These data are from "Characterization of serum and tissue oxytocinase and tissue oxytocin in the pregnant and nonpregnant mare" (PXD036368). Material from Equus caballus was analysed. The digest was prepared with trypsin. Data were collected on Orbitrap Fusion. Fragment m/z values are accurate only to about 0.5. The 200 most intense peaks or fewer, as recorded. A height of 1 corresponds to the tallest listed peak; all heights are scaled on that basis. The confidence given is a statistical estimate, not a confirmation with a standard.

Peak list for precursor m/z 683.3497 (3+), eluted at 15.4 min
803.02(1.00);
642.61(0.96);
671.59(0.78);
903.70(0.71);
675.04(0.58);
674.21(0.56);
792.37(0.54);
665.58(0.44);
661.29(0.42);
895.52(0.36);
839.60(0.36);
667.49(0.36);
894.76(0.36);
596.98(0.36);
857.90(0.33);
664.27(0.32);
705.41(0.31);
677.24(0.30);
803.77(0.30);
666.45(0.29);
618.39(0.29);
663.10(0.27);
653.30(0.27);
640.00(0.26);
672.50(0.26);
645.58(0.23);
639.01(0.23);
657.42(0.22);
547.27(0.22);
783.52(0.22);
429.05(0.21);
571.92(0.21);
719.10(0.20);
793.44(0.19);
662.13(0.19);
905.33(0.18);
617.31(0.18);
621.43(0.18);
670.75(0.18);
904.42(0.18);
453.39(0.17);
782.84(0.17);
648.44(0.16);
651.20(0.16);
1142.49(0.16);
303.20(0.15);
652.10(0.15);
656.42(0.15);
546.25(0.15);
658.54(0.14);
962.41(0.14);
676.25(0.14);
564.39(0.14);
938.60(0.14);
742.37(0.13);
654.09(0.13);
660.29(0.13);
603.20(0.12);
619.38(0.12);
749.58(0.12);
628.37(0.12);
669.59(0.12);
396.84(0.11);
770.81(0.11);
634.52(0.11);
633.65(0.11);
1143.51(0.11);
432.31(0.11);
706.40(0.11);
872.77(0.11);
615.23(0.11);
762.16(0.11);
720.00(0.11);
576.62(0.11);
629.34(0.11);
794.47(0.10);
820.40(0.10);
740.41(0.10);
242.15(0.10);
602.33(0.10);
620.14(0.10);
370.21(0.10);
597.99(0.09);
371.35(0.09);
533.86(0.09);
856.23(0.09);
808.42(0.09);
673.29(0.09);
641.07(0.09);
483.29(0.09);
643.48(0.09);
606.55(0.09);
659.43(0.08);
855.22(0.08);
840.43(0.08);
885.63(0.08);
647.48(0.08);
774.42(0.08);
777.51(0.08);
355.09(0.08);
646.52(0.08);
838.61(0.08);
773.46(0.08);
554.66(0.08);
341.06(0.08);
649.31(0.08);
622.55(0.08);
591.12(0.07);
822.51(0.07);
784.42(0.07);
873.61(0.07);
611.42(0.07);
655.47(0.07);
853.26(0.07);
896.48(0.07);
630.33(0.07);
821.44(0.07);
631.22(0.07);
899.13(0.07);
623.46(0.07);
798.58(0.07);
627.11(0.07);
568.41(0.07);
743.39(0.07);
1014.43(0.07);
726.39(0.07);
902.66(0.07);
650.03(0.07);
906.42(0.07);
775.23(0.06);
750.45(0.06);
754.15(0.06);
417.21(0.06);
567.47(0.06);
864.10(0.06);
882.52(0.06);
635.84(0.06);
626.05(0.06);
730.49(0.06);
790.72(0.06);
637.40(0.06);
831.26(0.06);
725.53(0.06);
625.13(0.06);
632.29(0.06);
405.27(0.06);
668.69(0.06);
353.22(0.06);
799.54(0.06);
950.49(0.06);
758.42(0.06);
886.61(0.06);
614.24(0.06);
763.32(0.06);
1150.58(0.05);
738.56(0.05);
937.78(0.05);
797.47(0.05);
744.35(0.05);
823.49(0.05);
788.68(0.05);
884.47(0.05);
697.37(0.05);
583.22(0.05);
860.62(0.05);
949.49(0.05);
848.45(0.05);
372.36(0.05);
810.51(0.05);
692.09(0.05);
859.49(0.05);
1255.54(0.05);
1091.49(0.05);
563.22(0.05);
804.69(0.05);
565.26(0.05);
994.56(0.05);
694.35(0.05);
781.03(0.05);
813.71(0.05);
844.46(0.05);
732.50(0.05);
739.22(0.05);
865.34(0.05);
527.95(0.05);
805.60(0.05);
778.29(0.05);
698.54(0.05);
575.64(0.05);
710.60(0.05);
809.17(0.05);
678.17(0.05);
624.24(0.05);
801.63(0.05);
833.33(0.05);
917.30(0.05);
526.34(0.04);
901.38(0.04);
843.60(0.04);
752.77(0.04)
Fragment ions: 303.20 [y2 +KR], 432.31 [y3 +E], 547.27 [y4 +D], 618.39 [y5 +A], 705.41 [y6 +S], 792.37 [y7 +S], 905.33 [y8 +L], 1091.49 [y10 +GE], 546.25 [y10++], 596.98 [y11++ +T], 661.29 [y12++ +E], 719.10 [y13++ +D], 782.84 [y14++ +K], 839.60 [y15++ +L], 903.70 [y16++ +Q], 242.15 [b2 +LQ], 370.21 [b3 +Q], 483.29 [b4 +L], 611.42 [b5 +K], 726.39 [b6 +D], 1142.49 [b10], 571.92 [b10++], 628.37 [b11++ +L], 808.42 [b15++], 677.24 [prec-H2O+++], 619.38 [y5 isotope], 706.40 [y6 isotope], 793.44 [y7 isotope], 906.42 [y8 isotope], 1143.51 [b10 isotope]
Plausible peptides: {"LQQLKDETGELSSADEKR isolated at M+1": "90%"}
Molecular formula: C84H143N25O34 | Cleavages seen: 14 of 17 | Precursor neutral mass: 2047.027 Da (M+1 peak)